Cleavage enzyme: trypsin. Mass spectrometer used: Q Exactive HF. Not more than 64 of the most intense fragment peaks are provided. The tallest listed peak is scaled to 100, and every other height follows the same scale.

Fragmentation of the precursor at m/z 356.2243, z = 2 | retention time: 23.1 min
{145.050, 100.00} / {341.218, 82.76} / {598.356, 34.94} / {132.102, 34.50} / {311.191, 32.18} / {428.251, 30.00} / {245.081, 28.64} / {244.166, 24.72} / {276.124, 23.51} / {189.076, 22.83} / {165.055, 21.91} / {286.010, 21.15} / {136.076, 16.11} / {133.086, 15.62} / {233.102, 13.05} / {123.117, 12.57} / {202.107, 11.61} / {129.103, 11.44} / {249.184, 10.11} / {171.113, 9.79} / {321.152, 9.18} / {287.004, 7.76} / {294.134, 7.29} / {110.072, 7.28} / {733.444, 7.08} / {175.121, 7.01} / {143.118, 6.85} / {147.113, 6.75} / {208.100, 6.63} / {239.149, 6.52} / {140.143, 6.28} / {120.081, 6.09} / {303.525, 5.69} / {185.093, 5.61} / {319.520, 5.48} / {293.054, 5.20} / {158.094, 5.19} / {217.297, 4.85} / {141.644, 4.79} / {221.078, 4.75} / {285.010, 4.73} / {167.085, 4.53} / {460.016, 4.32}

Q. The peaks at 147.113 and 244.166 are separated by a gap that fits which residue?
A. A residue mass of 97.053, that of proline (P), matches the observed gap of 97.053.

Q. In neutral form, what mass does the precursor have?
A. 710.434 Da, the result of (m/z minus 1.00728) times 2.

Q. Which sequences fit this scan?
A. LGISPPK
ID confidence: very high
Could also be: n/a

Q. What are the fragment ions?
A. y1-H2O (129.103), a2 (143.118), y1 (147.113), b2 (171.113), y2 (244.166), y3 (341.218), y4 (428.251), y6 (598.356)